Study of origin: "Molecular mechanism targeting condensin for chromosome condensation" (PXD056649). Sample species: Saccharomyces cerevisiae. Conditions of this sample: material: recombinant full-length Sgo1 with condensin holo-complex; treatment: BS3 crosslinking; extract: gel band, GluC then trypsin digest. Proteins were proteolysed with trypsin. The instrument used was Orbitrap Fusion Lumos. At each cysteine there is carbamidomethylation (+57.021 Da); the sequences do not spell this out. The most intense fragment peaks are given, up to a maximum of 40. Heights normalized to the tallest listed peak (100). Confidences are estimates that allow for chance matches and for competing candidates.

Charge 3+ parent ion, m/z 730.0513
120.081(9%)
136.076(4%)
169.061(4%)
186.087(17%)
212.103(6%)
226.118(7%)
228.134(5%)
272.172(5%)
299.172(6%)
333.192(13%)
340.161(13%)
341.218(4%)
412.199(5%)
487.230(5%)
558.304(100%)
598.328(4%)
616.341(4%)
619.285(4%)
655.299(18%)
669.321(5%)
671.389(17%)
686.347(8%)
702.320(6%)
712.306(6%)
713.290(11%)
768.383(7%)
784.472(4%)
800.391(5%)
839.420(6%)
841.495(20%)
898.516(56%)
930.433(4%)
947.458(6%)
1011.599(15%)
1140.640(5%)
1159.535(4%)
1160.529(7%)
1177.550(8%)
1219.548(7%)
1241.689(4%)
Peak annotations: 333.192 is y2; 558.304 is y4; 671.389 is y5; 784.472 is y6; 841.495 is y7; 898.516 is y8; 1011.599 is y9; 1140.640 is y10; 1241.689 is y11; 186.087 is b2; 299.172 is b3; 686.347 is b7; 800.391 is b8; 947.458 is b9; 1177.550 is b11; 169.061 is b2-17; 669.321 is b7-17; 930.433 is b9-17; 1159.535 is b11-18; 1160.529 is b11-17; 226.118 is int. PQ; 228.134 is int. NL; 341.218 is int. IGGL; 412.199 is int. PQW; 120.081 is Imm-F
Rank 1: ANLSSNVNFTEIGGLIPQWK
P(correct): 0.99
Other candidates: none in contention
Modifications: none | Formula: C99H154N26O30 | Explained intensity: 76% | Bonds covered: 13 of 19 | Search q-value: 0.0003 | Organism: Saccharomyces cerevisiae | Order not shown by the fragments: A1-N2, S4-V7, P17-Q18, W19-K20